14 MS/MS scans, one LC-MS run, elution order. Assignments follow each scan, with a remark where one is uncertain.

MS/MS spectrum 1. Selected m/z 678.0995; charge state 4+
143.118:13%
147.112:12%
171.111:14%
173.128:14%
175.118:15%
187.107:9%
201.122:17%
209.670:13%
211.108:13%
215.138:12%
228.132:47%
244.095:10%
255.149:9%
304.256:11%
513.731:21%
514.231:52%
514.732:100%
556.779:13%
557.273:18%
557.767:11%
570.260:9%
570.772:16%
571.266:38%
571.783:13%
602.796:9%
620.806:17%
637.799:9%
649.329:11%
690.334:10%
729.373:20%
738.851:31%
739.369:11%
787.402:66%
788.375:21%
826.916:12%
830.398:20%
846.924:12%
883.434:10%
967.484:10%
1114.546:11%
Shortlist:
  VQLSDITLQHPPPSVEHTGGANSAPR as its M+1 isotope [0.85]
Elemental formula: C116H186N36O39
Intensity explained: 32%
Identified fragments: 175.12 is y1, 211.11 is b2-NH3, 228.13 is b2, 255.15 is y2-NH3, 690.33 is y14(2+), 729.37 is y8, 738.85 is y15(2+), 787.40 is y16(2+), 830.40 is y9, 846.92 is y17-H2O(2+), 967.48 is y10

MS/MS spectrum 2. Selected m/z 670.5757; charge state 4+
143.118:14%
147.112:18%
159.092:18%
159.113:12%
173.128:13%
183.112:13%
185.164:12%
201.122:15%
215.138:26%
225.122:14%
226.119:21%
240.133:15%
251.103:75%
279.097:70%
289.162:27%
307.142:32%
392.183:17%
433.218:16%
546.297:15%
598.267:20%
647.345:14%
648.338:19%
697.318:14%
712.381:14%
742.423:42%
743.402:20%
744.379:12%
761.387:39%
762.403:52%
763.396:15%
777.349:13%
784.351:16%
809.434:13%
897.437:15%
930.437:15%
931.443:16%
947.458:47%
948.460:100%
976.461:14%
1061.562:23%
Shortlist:
  GSVEFRN(deam)GQLVVDNHEISVYQC(cam)K [0.75]
Identified fragments: 147.11 is y1, 226.12 is b3-H2O, 307.14 is y2, 433.22 is int(EFR), 598.27 is y4, 784.35 is y6, 897.44 is y7, 948.46 is b17(2+), 976.46 is b9

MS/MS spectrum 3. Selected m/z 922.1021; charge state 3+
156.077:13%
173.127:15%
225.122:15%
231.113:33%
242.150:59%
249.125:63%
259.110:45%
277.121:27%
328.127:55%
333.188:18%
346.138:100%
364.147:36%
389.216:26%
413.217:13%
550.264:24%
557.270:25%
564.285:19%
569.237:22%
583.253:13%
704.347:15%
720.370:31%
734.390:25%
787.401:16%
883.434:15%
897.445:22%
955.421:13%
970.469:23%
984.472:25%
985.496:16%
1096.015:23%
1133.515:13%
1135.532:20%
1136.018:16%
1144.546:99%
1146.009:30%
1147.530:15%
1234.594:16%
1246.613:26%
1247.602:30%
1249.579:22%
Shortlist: unidentified

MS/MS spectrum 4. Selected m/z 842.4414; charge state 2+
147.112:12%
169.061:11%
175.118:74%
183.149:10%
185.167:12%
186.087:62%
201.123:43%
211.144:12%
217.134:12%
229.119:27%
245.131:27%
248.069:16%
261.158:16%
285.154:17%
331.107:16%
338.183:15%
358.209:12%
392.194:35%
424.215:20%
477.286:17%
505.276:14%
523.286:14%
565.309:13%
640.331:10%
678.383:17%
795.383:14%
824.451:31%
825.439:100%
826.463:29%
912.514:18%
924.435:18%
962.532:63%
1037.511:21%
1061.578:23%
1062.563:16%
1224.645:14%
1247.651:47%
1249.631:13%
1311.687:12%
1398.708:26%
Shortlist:
  ANVSSYVHFLLNYR as its M+1 isotope [0.99]
Elemental formula: C78H115N21O21
Intensity explained: 35%
Identified fragments: 169.06 is b2-NH3, 175.12 is y1, 186.09 is b2, 285.15 is b3, 338.18 is y2, 565.31 is y4, 678.38 is y5, 962.53 is y7, 1061.58 is y8, 1224.65 is y9, 1311.69 is y10, 1398.71 is y11

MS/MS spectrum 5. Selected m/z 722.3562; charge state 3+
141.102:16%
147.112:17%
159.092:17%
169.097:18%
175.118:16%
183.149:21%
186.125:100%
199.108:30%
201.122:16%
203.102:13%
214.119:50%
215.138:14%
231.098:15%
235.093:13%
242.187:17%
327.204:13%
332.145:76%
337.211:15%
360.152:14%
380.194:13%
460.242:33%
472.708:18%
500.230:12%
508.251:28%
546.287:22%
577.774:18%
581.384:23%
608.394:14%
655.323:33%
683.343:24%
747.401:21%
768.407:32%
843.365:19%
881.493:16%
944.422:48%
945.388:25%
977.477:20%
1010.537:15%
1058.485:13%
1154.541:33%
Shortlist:
  NVLDC(cam)C(cam)ISLLTESSLKPTD [0.90]
Elemental formula: C90H153N23O34S2
Intensity explained: 34%
Identified fragments: 186.13 is a2, 214.12 is b2, 235.09 is y2, 327.20 is b3, 332.15 is y3, 460.24 is y4, 945.39 is b8-NH3, 977.48 is y9

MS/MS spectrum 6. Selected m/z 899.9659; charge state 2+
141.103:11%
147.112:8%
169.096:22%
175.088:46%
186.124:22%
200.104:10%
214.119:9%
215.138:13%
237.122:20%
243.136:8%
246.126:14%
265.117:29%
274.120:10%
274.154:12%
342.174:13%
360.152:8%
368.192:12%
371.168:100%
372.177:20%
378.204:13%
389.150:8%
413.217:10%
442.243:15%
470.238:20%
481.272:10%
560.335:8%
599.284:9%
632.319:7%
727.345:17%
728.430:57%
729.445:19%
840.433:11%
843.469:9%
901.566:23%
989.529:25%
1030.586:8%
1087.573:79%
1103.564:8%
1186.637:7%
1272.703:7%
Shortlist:
  EIPAW(ox)VPFDPAAQITK [0.40]
Identified fragments: 147.11 is y1, 215.14 is a2, 243.14 is b2, 360.15 is int(PFD), 368.19 is int(PAAQ), 371.17 is int(PAW(ox)), 470.24 is int(PAW(ox)V), 481.27 is int(PAAQI), 560.34 is y5, 599.28 is int(PFDPAA), 728.43 is y7, 843.47 is y8, 1087.57 is y10, 1186.64 is y11

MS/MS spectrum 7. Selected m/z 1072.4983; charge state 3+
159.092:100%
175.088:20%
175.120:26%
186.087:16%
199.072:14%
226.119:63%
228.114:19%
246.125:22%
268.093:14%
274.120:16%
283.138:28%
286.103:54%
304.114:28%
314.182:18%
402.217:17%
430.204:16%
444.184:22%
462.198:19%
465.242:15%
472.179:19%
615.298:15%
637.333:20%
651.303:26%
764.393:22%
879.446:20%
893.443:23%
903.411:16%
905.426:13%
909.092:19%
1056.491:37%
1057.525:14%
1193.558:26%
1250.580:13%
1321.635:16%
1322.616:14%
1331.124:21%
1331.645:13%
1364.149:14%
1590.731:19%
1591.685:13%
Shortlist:
  ESSWPQGFGQLTQLGM(ox)EQH(ox)YELGEYIR [0.20]
  ESSW(ox)PQGFGQLTQLGM(ox)EQHYELGEYIR [0.10]
Identified fragments, taking the likeliest candidate: 159.09 is W immonium, 175.12 is y1, 199.07 is b2-H2O, 283.14 is int(PQG), 286.10 is b3-H2O, 304.11 is b3, 472.18 is b4-H2O, 637.33 is y5, 879.45 is y7, 1056.49 is y17(2+)

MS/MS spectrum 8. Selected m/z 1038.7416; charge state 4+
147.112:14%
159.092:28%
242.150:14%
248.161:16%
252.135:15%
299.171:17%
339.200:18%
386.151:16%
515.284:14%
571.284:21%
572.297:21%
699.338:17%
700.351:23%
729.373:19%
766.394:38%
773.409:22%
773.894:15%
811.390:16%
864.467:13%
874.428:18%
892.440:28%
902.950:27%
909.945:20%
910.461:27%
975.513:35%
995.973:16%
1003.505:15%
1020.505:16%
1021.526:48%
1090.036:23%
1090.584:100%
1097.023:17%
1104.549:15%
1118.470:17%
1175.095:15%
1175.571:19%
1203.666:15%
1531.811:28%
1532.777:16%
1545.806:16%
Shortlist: unidentified

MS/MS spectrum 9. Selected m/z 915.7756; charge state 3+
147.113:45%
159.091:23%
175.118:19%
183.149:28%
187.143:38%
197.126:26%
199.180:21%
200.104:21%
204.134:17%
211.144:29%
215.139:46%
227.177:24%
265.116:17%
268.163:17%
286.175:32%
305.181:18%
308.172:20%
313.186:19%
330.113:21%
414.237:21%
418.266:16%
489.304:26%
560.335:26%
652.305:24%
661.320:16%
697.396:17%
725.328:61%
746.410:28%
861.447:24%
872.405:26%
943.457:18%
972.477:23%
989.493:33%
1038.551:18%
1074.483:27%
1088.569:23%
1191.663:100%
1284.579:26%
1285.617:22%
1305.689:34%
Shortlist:
  ILM(ox)YDITNEESFNAVQDWATQIK [0.90]
Elemental formula: C122H185N29O41S
Intensity explained: 31%
Identified fragments: 147.11 is y1, 159.09 is W immonium, 199.18 is a2, 227.18 is b2, 414.24 is int(ATQI), 489.30 is y4, 560.34 is y5, 652.31 is b5, 746.41 is y6, 861.45 is y7, 972.48 is y8-NH3, 989.49 is y8, 1088.57 is y9

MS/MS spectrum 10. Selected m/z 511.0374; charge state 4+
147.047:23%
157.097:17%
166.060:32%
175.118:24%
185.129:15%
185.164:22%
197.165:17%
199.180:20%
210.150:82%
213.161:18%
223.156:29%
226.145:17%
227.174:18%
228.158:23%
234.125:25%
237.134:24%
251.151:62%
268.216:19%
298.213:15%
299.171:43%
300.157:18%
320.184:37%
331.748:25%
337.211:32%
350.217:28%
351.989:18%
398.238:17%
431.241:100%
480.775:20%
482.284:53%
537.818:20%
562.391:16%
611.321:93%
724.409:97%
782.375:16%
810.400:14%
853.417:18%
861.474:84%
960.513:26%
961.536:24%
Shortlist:
  GVLHM(ox)LDALLVHIEGHLR as its M+2 isotope [0.95]
Elemental formula: C91H151N27O24S
Intensity explained: 61%
Identified fragments: 157.10 is b2, 175.12 is y1, 185.13 is int(AL), 185.16 is int(VL-CO), 199.18 is int(LL-CO), 213.16 is int(VL), 223.16 is int(LH-CO), 227.17 is int(LL), 237.13 is int(VH), 251.15 is int(LH), 298.21 is int(ALL), 300.16 is int(LDA), 350.22 is int(VLH), 431.24 is y7(2+), 480.78 is y8(2+), 482.28 is y4, 611.32 is y5, 724.41 is y6, 782.38 is b7, 853.42 is b8, 861.47 is y7

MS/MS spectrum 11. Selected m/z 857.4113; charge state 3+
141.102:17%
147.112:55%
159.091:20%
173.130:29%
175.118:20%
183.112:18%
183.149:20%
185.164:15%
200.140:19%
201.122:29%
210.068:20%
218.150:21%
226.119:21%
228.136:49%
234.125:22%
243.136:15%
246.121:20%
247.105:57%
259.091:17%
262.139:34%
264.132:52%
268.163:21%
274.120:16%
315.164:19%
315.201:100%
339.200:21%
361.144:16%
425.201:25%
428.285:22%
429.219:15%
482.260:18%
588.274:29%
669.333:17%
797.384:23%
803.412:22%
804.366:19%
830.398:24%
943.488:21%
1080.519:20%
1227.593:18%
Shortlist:
  QYSINLSEEEFFHILEYYDK as its M+3 isotope [0.85]
Elemental formula: C120H167N25O38
Intensity explained: 34%
Identified fragments: 147.11 is y1, 262.14 is y2, 264.13 is a2, 274.12 is b2-H2O, 315.16 is int(SIN), 361.14 is b3-H2O, 425.20 is y3, 588.27 is y4, 804.37 is b13-NH3(2+), 830.40 is y6, 943.49 is y7, 1080.52 is y8, 1227.59 is y9

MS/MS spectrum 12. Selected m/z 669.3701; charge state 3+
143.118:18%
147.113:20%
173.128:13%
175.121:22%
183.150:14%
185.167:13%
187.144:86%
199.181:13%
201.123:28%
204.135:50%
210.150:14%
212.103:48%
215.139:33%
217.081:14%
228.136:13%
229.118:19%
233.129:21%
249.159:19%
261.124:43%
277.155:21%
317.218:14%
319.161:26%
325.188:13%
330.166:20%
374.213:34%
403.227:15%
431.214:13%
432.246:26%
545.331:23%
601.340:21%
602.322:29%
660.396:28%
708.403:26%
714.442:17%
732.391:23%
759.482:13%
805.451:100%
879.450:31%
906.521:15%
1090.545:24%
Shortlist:
  LYIVMEAAATDLLQAVQR as its M+1 isotope [0.30]
Identified fragments: 175.12 is y1, 249.16 is a2, 277.16 is b2, 601.34 is y5

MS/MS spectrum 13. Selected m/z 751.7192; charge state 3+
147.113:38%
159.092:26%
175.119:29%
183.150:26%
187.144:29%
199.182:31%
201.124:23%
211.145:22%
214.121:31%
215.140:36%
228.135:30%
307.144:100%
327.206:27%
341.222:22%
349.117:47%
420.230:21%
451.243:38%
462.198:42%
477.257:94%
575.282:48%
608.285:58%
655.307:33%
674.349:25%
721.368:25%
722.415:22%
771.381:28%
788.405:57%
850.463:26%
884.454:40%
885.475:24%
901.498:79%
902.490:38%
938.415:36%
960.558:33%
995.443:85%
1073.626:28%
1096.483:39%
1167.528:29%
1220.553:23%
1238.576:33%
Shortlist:
  NSM(ox)LIVNLLAATGGC(cam)LMGLC(cam)K as its M+1 isotope [0.99]
Elemental formula: C94H166N26O29S4
Intensity explained: 64%
Identified fragments: 147.11 is y1, 228.14 is int(NL), 307.14 is y2, 349.12 is b3, 420.23 is y3, 462.20 is b4, 477.26 is y4, 575.28 is b5, 608.29 is y5, 674.35 is b6, 721.37 is y6, 771.38 is b7-NH3, 788.41 is b7, 884.45 is b8-NH3, 901.50 is b8, 938.42 is y8, 995.44 is y9, 1096.48 is y10, 1167.53 is y11, 1220.55 is y12-H2O, 1238.58 is y12

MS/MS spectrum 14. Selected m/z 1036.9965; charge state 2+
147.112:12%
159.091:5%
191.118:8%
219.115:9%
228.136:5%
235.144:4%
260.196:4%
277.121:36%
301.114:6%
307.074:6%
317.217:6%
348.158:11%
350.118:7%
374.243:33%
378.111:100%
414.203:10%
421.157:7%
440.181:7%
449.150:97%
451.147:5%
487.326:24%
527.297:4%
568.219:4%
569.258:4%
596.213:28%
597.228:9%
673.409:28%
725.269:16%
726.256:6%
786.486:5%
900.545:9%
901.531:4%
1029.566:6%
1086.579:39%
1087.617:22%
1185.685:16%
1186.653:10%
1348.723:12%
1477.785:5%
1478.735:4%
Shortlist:
  C(pyrocam)YAAFEYVGENIWLGGIK [0.75]
Identified fragments: 147.11 is y1, 159.09 is W immonium, 228.14 is int(NI), 260.20 is y2, 301.11 is int(GEN), 307.07 is b2, 317.22 is y3, 348.16 is int(AFE), 350.12 is a3, 374.24 is y4, 378.11 is b3, 440.18 is int(FEY), 449.15 is b4, 487.33 is y5, 527.30 is int(NIWL), 568.22 is a5, 596.21 is b5, 673.41 is y6, 725.27 is b6, 786.49 is y7, 900.55 is y8, 1029.57 is y9, 1086.58 is y10, 1185.69 is y11, 1348.72 is y12, 1477.79 is y13

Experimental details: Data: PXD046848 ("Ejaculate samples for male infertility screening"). Sample source (organism): Homo sapiens. The sample: material: spermatozoa; clinical group: healthy normozoospermic fertile. Peptides were produced with trypsin as the protease. Run on Q Exactive HF.